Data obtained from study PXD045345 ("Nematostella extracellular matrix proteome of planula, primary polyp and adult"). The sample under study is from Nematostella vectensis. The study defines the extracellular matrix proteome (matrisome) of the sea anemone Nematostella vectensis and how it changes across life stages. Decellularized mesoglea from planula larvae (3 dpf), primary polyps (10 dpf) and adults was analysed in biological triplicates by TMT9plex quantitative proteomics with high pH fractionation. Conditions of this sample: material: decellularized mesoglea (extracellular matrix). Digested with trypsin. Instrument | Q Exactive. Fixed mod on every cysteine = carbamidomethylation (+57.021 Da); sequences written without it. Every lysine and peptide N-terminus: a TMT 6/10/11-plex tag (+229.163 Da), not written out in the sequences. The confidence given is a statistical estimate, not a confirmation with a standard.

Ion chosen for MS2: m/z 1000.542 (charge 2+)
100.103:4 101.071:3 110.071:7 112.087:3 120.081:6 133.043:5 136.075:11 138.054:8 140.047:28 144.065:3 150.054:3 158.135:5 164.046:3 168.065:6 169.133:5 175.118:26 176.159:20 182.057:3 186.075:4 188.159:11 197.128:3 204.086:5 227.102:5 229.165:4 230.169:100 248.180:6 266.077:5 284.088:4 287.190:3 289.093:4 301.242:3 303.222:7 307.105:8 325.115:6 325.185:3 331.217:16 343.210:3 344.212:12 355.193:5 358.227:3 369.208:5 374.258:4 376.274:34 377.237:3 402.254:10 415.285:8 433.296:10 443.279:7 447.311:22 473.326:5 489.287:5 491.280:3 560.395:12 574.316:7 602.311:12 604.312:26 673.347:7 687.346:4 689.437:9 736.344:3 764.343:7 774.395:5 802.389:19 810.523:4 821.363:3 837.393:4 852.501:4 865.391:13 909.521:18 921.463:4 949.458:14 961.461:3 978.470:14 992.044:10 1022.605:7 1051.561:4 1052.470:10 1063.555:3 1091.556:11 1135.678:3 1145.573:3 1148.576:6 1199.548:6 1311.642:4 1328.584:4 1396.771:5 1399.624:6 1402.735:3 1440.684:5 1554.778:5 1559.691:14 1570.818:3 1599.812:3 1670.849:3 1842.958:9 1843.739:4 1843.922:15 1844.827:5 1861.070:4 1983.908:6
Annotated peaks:
* 133.043 = immonium C(cam)
* 136.075 = immonium Y
* 230.169 = cleaved tag
* 303.222 = a1
* 331.217 = b1
* 374.258 = a2
* 376.274 = y1
* 402.254 = b2
* 447.311 = y2
* 489.287 = b3
* 560.395 = y3
* 604.312 = b4
* 689.437 = y4
* 736.344 = a5
* 764.343 = b5
* 837.393 = a6
* 852.501 = y5
* 865.391 = b6
* 909.521 = y6
* 978.470 = b7
* 1022.605 = y7
* 1063.555 = a8
* 1091.556 = b8
* 1148.576 = b9
* 1311.642 = b10
* 1396.771 = y10
* 1440.684 = b11
Plausible peptides: {"TASDCTLLGYEIAK": "99%"}
Modifications: only the fixed ones | Monoisotopic mass: 1999.0702 Da | Backbone bonds with an ion: 13 of 13 | Protein match: Uncharacterized protein (NEMVEDRAFT_v1g235065, A7S7U0) | Residues the ladder does not order: none